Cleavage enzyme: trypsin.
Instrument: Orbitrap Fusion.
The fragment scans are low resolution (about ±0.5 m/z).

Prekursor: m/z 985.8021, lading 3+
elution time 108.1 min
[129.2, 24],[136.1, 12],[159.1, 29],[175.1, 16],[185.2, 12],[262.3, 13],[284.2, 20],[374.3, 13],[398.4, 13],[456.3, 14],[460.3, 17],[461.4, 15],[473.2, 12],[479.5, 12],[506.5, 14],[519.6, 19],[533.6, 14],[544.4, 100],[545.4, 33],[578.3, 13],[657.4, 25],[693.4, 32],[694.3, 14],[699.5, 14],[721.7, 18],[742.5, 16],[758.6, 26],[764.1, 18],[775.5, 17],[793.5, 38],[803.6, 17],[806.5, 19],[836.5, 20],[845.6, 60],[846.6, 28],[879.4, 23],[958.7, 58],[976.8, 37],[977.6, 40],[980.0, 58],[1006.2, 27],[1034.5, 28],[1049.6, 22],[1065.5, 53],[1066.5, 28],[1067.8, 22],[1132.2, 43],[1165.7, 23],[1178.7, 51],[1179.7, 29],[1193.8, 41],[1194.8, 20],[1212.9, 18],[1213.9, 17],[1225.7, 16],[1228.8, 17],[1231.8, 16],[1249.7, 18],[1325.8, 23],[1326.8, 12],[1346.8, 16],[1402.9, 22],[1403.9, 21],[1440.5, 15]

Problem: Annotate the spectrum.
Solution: 284.2 -> y2 +HK | 544.4 -> y4 +PY | 657.4 -> y5 +I | 758.6 -> y6 +T | 845.6 -> y7 +S | 958.7 -> y8 +L | 1402.9 -> y12 | 1132.2 -> y19^2 | 879.4 -> b8 | 1065.5 -> b9 +W | 533.6 -> b9^2 | 1178.7 -> b10 +I | 1325.8 -> b11 +F | 129.2 -> y1-H2O | 693.4 -> b6 or y17^3 | 980.0 -> parent-H2O^3 | 136.1 -> imm Y | 159.1 -> imm W | 545.4 -> y4 iso1 | 846.6 -> y7 iso1 | 1066.5 -> b9 iso1 | 1179.7 -> b10 iso1 | 1326.8 -> b11 iso1 | 1403.9 -> y12 iso1

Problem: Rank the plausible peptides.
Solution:
* KTC[Carbamidomethyl]DGMDAWIFDIDDTLLSTIPYHK [99%]

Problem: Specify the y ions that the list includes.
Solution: y2, y4, y5, y6, y7, y8, y12 and y19.

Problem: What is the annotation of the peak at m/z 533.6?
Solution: What appears at m/z 533.6 is b9^2, namely the first 9 residues (KTCDGMDAW), charge 2+.

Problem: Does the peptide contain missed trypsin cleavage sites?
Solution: Yes, 1; the enzyme did not cut after K1.

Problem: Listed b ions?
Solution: b8, b9, b10 and b11.